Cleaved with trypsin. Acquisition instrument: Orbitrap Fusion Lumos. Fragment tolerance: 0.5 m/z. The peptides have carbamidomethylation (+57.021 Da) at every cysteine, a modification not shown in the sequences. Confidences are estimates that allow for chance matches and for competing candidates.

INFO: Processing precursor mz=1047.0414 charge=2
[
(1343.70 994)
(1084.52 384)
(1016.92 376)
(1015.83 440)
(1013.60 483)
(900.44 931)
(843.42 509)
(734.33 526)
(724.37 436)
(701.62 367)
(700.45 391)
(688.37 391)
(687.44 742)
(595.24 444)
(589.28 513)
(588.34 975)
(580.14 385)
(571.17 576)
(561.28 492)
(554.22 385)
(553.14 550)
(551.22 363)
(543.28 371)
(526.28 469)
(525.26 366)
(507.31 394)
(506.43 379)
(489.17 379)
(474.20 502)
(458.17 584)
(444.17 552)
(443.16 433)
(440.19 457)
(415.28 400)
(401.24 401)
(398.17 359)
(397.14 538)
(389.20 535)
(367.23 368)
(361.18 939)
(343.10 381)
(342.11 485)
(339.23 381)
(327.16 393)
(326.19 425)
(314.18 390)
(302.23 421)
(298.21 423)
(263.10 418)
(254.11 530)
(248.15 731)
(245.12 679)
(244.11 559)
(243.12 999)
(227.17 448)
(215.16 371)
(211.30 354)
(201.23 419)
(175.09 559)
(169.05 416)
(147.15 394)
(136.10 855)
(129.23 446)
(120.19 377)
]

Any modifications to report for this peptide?
The answer is no.

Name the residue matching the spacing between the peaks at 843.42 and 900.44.
The gap comes to 57.02. The residue that fits is glycine (G), residue mass 57.02.

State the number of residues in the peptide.
Residues: 21.

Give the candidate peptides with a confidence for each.
GPMSTLYGSDAIGGVVNIITK
Estimated confidence: probable

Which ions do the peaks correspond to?
1343.70 → y14
588.34 → y5
361.18 → y3
900.44 → y9
136.10 → imm Y
687.44 → y6
248.15 → y2
843.42 → y8
474.20 → b5 or y4
1013.60 → y10
147.15 → y1
507.31 → y10(2+)
688.37 → y6 isotope
1084.52 → y11

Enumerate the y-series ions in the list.
y1, y2, y3, y5, y6, y8, y9, y10, y11 and y14.

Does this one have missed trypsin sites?
No missed cleavages.

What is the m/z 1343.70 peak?
m/z 1343.70 is y14: the last 14 residues (GSDAIGGVVNIITK), charge 1+.